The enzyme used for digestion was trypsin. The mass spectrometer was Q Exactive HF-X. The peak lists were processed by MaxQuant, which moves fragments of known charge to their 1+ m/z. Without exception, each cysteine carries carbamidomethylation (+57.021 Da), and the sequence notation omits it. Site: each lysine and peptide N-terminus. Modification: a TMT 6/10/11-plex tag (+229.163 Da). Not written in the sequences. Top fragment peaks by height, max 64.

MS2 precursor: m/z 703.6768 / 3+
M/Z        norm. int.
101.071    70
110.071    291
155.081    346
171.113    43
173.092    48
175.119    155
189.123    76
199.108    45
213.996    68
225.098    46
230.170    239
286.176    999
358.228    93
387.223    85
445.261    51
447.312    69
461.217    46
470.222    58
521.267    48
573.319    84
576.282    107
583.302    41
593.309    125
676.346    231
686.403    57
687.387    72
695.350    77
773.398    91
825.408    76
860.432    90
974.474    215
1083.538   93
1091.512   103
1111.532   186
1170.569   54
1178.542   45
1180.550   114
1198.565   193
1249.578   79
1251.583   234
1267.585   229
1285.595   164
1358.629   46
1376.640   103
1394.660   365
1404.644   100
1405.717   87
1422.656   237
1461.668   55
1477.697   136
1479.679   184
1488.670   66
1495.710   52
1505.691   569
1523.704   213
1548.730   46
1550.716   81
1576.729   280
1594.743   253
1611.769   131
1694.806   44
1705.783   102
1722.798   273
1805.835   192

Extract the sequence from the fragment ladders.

In neutral form, the 3+ precursor at m/z 703.6768 has a mass of 2108.009 Da.

For the y series, read from the C-terminus and start from water plus a proton (19.018):
y2 189.123: +170.105 = maybe A + V, or G + L/I; order not shown
y3 286.176: +97.053 = P
y4 387.223: +101.047 = T
Remainder from the last y ion to MH+: 1721.79 = unidentified residues

Stepping through the b ions from the N-terminus, beginning from a proton (1.007):
b1 358.228: +357.221 = Q with the terminal +229.16
b2 445.261: +87.033 = S
b3 573.319: +128.058 = Q
b5 773.398: +200.079 = maybe A + E; order not shown
b6 860.432: +87.034 = S
b7 974.474: +114.042 = N
b8 1111.532: +137.058 = H
b9 1198.565: +87.033 = S
b10 1285.595: +87.030 = S
b11 1422.656: +137.061 = H
b12 1523.704: +101.048 = T
b13 1594.743: +71.039 = A
b14 1722.798: +128.055 = Q

These steps get as far as QSQ(200.079 Da)SNHSSHTAQTP(170.105 Da), leaving the gaps open.

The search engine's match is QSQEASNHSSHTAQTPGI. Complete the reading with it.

200.079 = EA (calculated 200.080)
170.105 = GI (calculated 170.106)
The peptide's calculated mass is 2108.009 Da.

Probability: 99%
Annotation: {"101.07": "Imm-Q", "110.07": "Imm-H", "155.08": "int. PG", "171.11": "y_2-H2O", "173.09": "int. TA", "189.12": "y_2", "199.11": "int. TP", "225.10": "int. HS", "230.17": "cleaved tag", "286.18": "y_3", "358.23": "b_1", "387.22": "y_4", "445.26": "b_2", "573.32": "b_3", "773.40": "b_5", "860.43": "b_6", "974.47": "b_7", "1083.54": "a_8", "1111.53": "b_8", "1170.57": "a_9", "1180.55": "b_9-H2O", "1198.57": "b_9", "1267.59": "b_10-H2O", "1285.60": "b_10", "1394.66": "a_11", "1404.64": "b_11-H2O", "1422.66": "b_11", "1495.71": "a_12", "1505.69": "b_12-H2O", "1523.70": "b_12", "1576.73": "b_13-H2O", "1594.74": "b_13", "1694.81": "a_14", "1705.78": "b_14-NH3", "1722.80": "b_14", "1805.84": "b_15-H2O"}